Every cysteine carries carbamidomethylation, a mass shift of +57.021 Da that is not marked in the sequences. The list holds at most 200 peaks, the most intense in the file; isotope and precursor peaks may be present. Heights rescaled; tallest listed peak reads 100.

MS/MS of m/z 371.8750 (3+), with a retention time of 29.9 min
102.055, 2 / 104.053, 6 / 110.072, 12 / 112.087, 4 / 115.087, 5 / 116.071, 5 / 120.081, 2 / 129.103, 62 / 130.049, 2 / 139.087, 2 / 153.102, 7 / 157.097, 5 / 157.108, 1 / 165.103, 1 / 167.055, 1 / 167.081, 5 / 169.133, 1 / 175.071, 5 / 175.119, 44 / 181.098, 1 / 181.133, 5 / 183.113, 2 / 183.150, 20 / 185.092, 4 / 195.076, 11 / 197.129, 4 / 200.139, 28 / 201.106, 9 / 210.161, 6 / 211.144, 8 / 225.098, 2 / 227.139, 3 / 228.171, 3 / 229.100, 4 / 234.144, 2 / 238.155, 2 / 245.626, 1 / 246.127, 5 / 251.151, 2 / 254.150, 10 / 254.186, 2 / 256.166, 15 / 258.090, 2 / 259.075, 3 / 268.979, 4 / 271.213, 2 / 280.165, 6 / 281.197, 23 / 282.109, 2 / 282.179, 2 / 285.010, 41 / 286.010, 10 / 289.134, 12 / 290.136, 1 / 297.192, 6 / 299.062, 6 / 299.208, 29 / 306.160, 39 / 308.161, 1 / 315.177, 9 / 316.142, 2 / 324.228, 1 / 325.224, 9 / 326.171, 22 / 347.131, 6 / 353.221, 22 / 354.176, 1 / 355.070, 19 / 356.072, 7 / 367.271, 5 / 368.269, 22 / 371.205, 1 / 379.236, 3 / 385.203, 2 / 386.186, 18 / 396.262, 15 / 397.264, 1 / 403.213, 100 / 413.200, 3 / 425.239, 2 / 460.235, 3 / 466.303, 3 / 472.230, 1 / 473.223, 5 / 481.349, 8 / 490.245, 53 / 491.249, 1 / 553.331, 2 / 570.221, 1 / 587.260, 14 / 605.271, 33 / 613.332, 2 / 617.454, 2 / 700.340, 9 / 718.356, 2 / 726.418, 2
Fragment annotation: 175.12 [y1], 306.16 [y2], 403.21 [y3], 490.25 [y4], 245.63 [y4²⁺], 605.27 [y5], 718.36 [y6], 200.14 [b2], 299.21 [b3], 396.26 [b4], 157.11 [y1-H2O], 289.13 [y2-NH3], 385.20 [y3-H2O], 386.19 [y3-NH3], 472.23 [y4-H2O], 473.22 [y4-NH3], 587.26 [y5-H2O], 700.34 [y6-H2O], 183.11 [b2-NH3], 281.20 [b3-H2O], 282.18 [b3-NH3], 379.24 [b4-NH3], 271.21 [a3], 157.10 [internal SP-CO], 167.08 [internal SP-H2O], 169.13 [internal VP-CO], 183.15 [internal PL-CO], 185.09 [internal SP], 197.13 [internal VP], 201.11 [internal PM-CO], 211.14 [internal PL], 228.17 [internal KV], 229.10 [internal PM], 325.22 [internal KVP], 326.17 [internal PLD], 413.20 [internal PLDS], 425.24 [internal VPLD], 104.05 [imm(M)], 112.09 [imm(R-NH3)], 290.14 [y2-NH3 isotope], 397.26 [b4 isotope], 491.25 [y4 isotope]
Candidates, best first: {"AKVPLDSPMR": "very strong, 99%"}
Mass error: +1.8 ppm | Bonds covered: 8 of 9 | Source protein: Serine/threonine protein kinase (HMPREF9195_01334, A0AA87NMB4) | Stretches of unproven order: A1-K2

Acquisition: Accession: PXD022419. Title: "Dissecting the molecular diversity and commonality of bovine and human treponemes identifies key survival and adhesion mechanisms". The sample: organism: Treponema pedis; material: cell pellet. The digest was prepared with trypsin. Note that the instrument was Q Exactive.